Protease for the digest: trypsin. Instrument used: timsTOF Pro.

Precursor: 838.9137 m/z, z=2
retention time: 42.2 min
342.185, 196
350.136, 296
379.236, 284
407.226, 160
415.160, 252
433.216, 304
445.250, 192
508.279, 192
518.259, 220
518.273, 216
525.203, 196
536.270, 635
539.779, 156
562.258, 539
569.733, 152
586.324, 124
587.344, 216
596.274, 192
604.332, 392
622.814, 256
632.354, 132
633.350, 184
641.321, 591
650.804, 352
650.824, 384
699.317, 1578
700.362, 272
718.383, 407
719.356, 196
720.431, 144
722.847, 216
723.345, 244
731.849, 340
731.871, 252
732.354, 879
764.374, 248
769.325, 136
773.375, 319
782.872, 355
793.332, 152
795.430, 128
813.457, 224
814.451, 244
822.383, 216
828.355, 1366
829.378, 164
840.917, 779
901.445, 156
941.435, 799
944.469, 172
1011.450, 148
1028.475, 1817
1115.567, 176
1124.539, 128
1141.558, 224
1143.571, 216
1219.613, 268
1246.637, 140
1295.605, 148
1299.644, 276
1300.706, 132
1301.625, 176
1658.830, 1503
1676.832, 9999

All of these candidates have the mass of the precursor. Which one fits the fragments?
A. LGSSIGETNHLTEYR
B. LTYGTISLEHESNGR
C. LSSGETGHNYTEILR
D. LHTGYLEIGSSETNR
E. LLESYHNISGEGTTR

LTYGTISLEHESNGR, choice B. The matched b and y ions number 0 for A, 13 for B, 0 for C, 1 for D and 2 for E.

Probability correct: 99%
Assigned peaks:
433.216,y4
508.279,a5
518.259,b5-H2O
536.270,b5
562.258,y5
622.814,b11^2
641.321,y12-H2O^2
699.317,y6
718.383,b7-H2O
722.847,y13-H2O^2
723.345,b13^2
731.849,y13^2
773.375,y14-H2O^2
828.355,y7
941.435,y8
1011.450,y9-NH3
1028.475,y9
1115.567,b10
1124.539,y10-NH3
1141.558,y10
1299.644,y12
1676.832,precursor